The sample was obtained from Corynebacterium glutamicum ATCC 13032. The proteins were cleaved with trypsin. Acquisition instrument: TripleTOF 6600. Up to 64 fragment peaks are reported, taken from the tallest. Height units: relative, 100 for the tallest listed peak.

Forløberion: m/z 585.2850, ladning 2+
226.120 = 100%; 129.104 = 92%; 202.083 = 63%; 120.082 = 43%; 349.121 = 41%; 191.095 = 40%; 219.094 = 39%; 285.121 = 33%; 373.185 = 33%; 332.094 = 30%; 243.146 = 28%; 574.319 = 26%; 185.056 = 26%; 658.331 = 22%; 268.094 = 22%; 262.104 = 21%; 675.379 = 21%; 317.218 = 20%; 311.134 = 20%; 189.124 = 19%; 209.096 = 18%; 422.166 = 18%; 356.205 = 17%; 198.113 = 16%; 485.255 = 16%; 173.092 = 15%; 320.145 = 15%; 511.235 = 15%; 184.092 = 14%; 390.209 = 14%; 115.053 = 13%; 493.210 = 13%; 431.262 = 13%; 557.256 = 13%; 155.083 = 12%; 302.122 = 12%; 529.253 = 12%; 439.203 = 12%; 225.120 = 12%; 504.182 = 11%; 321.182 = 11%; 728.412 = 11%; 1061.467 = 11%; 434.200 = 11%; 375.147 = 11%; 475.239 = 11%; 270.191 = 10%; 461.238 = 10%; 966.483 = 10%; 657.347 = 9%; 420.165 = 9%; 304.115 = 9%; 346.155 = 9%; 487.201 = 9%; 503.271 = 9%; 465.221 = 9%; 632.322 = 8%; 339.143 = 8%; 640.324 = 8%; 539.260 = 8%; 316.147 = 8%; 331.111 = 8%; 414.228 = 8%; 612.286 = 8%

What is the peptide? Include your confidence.
- SNM[Oxidation]ATAFNKLG [confident]

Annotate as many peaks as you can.
| m/z | ion |
|---|---|
| 120.08 | immonium F |
| 185.06 | b2-NH3 |
| 189.12 | y2 |
| 202.08 | b2 |
| 285.12 | b3-CH4SO |
| 317.22 | y3 |
| 331.11 | b3-H2O |
| 332.09 | b3-NH3 |
| 349.12 | b3 |
| 431.26 | y4 |
| 504.18 | b5-NH3 |
| 539.26 | b10-NH3(2+) |

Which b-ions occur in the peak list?
b2 and b3.

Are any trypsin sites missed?
1 missed, following K9.

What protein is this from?
Small ribosomal subunit protein bS20 (rpsT, Q8NN66), residues 77 to 87.

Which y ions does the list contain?
y2, y3 and y4.